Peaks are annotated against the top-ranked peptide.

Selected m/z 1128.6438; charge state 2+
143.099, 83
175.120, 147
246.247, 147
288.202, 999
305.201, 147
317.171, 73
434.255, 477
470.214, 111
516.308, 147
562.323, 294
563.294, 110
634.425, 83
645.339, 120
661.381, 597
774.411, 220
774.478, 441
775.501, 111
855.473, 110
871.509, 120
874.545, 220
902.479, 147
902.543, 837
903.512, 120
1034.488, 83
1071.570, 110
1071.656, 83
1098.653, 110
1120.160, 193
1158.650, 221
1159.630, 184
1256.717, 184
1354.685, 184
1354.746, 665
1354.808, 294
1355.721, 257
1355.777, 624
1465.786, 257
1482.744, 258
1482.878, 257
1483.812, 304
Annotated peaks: 175.12 -> y1 +R; 288.20 -> y2 +I; 516.31 -> y4 +LD; 871.51 -> y7 +LLE; 1158.65 -> y10 +SAE; 1354.75 -> y12 +PV; 434.26 -> b1 +[+304.2054]-E; 562.32 -> b2 +Q; 661.38 -> b3 +V; 774.48 -> b4 +L; 1098.65 -> b7 +QPV; 1256.72 -> b9 +SA; 1465.79 -> y13-NH3; 903.51 -> y16-NH3 2+
Call: [+304.2054]-EQVLQPVSAELLELDIR
Certainty: 0.99
Mods: an iTRAQ 8-plex tag on the N-terminus; Elemental formula: C93[13C]7H170N25[15N]O32; Protein's organism: Felis catus

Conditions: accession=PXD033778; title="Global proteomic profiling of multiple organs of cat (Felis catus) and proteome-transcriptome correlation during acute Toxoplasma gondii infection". Source organism: Felis catus. Digested with trypsin. For these measurements the instrument was TripleTOF 5600.